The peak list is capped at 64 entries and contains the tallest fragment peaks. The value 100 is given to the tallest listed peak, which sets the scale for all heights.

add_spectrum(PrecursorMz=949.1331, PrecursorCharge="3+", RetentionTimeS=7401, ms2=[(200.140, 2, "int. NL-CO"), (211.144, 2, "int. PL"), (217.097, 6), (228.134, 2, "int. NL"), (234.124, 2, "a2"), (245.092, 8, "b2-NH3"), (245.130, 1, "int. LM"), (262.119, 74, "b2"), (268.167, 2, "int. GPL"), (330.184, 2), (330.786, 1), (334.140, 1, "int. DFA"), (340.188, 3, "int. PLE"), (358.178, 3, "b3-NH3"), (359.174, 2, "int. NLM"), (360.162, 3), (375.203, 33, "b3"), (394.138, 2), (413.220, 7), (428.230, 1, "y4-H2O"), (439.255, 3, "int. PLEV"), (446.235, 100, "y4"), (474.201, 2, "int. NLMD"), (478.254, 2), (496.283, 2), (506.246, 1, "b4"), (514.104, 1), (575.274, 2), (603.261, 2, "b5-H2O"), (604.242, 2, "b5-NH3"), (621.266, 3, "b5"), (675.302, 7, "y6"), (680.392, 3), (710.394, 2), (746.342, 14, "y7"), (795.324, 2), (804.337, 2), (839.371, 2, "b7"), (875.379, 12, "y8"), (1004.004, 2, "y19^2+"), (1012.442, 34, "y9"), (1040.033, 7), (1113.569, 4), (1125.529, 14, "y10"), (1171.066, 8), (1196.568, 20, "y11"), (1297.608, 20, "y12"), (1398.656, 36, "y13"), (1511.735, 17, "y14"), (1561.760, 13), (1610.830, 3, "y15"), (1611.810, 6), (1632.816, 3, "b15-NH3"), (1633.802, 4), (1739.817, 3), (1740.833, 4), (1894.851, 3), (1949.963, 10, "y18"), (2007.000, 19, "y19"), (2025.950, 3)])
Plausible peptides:
#1 FNLMDFAGPLEVLTTALHEANDPSSR: 99%
Modified residues: none
Chemical formula: C125H193N33O41S
Calculated monoisotopic mass: 2844.3752 Da
Mass error: +0.8 ppm
Cleavages seen: 17 of 25
Protein's organism: Sordaria macrospora
Measured neutral mass: 2844.377 Da
Stretches of unproven order: F1-N2, F6-A7, P9-E11, N21-D22, P23-R26

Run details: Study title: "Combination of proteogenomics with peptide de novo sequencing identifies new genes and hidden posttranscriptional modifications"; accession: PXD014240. Source species: Sordaria macrospora. Experimental condition: strain: R19027 (wild type); genotype: wild type; genome: PRJNA391581; material: mycelium; time: 7 days; medium: BMM liquid medium; method: trypsin digestion, pH 8. The proteins underwent trypsin digestion.